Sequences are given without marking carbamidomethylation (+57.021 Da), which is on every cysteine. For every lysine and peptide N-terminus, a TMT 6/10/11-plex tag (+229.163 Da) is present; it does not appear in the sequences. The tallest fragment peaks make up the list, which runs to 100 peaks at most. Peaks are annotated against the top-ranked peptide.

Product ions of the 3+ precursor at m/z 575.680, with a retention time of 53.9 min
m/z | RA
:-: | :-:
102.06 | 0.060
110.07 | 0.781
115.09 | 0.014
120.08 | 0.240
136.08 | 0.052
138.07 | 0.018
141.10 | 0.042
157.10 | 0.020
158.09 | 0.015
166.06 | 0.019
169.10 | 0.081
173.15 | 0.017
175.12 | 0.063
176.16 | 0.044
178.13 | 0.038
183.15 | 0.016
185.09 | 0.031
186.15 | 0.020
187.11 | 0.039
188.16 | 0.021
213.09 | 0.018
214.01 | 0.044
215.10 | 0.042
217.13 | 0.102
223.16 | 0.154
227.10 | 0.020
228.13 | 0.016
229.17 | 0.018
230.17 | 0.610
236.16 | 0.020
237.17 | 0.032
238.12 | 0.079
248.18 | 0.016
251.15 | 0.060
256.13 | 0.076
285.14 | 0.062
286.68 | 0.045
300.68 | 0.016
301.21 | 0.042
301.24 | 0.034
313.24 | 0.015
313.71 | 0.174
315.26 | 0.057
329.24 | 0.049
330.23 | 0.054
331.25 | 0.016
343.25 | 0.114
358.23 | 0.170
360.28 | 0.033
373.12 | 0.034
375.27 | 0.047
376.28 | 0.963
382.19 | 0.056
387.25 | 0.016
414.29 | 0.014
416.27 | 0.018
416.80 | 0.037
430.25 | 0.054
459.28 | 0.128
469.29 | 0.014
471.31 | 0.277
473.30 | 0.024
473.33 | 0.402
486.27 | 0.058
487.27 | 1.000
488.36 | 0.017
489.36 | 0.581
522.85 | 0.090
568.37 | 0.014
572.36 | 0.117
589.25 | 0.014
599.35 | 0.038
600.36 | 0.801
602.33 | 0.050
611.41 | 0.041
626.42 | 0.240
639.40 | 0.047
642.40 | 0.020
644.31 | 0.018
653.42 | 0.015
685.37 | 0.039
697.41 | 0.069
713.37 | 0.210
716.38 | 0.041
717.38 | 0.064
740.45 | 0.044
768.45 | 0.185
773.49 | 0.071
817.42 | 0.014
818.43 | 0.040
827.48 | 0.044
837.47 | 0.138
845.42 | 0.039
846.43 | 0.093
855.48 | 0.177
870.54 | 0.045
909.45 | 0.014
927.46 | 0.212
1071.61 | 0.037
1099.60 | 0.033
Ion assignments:
y1+ 376.28
y2+ 489.36
y3+ 626.42
y3++ 313.71
y4+ 773.49
y4++ 387.25
y5+ 870.54
b1+ 358.23
b2+ 487.27
b3+ 600.36
b4+ 697.41
b5+ 768.45
b6+ 855.48
b8+ 1099.60
b6-H2O+ 837.47
a1+ 330.23
a2+ 459.28
a3+ 572.36
a5+ 740.45
a6+ 827.48
a8+ 1071.61
int. PA-CO 141.10
int. SP-CO 157.10
int. PA 169.10
int. SP 185.09
int. HI-CO 223.16
int. PAS-H2O 238.12
int. HI 251.15
int. PAS 256.13
int. FH 285.14
int. PFH 382.19
imm(E) 102.06
imm(H) 110.07
imm(F) 120.08
whole tag 230.17
Interpretation: QEIPASPFHIK (99%)
Mods: only the fixed ones
Elemental formula: C75[13C]8H131N17[15N]2O20
Calculated monoisotopic mass: 1724.0027 Da
Share of listed intensity explained: 70%
Bonds covered: 10 of 10
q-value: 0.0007
Taxon: Mus musculus
Precursor neutral mass: 1724.018 Da
Cleavage: one end was not made by the enzyme
Order taken from the database: none

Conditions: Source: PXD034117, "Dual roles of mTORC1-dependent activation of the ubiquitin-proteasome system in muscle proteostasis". Organism of origin: Mus musculus. Enzyme: trypsin. The measurements were made on Q Exactive HF.